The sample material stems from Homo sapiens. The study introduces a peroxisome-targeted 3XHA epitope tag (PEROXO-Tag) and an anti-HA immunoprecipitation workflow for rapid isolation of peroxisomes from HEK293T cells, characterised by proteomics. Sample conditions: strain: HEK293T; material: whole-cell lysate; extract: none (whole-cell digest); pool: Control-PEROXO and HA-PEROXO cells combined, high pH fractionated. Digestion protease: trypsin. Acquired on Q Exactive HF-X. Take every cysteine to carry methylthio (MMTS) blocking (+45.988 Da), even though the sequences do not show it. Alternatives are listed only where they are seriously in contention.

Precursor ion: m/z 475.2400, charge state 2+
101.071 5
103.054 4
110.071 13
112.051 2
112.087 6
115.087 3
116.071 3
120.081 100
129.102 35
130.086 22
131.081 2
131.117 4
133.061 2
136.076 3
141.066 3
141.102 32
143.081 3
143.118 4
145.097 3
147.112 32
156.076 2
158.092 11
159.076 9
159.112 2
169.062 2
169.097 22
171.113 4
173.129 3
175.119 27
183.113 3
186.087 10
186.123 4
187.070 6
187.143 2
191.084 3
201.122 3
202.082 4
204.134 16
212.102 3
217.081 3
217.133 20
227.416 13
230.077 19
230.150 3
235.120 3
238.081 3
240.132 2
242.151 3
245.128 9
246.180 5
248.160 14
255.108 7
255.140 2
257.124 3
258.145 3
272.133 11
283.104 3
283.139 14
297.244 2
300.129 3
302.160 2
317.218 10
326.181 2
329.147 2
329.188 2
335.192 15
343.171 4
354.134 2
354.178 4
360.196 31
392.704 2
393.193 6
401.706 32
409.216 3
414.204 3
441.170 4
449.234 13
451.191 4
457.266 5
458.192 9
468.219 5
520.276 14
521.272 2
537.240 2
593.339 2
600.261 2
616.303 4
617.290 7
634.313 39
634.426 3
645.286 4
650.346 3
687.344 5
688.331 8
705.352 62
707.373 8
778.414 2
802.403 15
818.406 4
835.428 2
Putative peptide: FPANANSTK [99%]
Calculated mass: 948.4665 Da | Precursor error: -1.1 ppm | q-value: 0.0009 | Protein match: S1 RNA-binding domain-containing protein 1 (SRBD1, Q8N5C6) | Measured neutral mass: 948.465 Da | Stretches of unproven order: none
Fragment annotation: 147.112: y1; 248.160: y2; 335.192: y3; 449.234: y4; 520.276: y5; 634.313: y6; 705.352: y7; 802.403: y8; 401.706: y8^2; 245.128: b2; 129.102: y1-H2O; 130.086: y1-NH3; 230.150: y2-H2O; 616.303: y6-H2O; 617.290: y6-NH3; 687.344: y7-H2O; 688.331: y7-NH3; 392.704: y8-H2O^2; 393.193: y8-NH3^2; 217.133: a2; 141.102: int(PA-CO); 158.092: int(AN-CO); 169.097: int(PA); 186.087: int(AN); 202.082: int(NS); 257.124: int(ANA); 283.139: int(PAN); 300.129: int(NAN); 354.178: int(PANA); 468.219: int(PANAN); 120.081: imm F